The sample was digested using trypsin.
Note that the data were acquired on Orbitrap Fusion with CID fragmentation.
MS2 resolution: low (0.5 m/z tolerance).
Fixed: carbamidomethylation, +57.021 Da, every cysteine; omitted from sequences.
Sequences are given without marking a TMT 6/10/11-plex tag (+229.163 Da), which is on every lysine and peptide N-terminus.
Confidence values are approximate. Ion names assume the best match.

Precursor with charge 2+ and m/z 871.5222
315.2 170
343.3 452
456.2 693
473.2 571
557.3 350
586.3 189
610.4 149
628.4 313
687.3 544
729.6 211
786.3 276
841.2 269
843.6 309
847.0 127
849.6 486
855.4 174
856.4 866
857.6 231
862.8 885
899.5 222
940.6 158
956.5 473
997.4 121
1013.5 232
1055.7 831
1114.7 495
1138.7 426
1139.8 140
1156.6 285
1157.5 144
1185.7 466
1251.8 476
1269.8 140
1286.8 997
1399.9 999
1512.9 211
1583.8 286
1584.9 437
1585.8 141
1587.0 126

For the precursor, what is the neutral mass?
In daltons, 1741.030, from (m/z − 1.00728) × 2.

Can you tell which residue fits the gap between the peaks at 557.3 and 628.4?
Gap 71.1: alanine (A), residue mass 71.0.

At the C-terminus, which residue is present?
Arginine (R)

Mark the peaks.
{"473.2": "y4", "586.3": "y5 +L", "687.3": "y6 +T", "786.3": "y7 +V", "899.5": "y8 +L", "1013.5": "y9 +N", "1114.7": "y10 +T", "1185.7": "y11 +A", "1286.8": "y12 +T", "1399.9": "y13 +L", "343.3": "b1 +L", "456.2": "b2 +L", "557.3": "b3 +T", "628.4": "b4 +A", "729.6": "b5 +T", "843.6": "b6 +N", "956.5": "b7 +L", "1055.7": "b8 +V", "1156.6": "b9 +T", "1269.8": "b10 +L", "610.4": "b4-H2O", "1138.7": "b9-H2O", "1251.8": "b10-H2O", "315.2": "a1", "862.8": "precursor-H2O(2+)", "1139.8": "b9-H2O isotope", "1157.5": "b9 isotope"}

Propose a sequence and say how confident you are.
LLTATNLVTLPNSR [99%]

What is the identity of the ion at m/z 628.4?
m/z: 628.4 | Ion: b4 | Description: the first 4 residues (LLTA), charge 1+

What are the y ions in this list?
y4, y5, y6, y7, y8, y9, y10, y11, y12 and y13.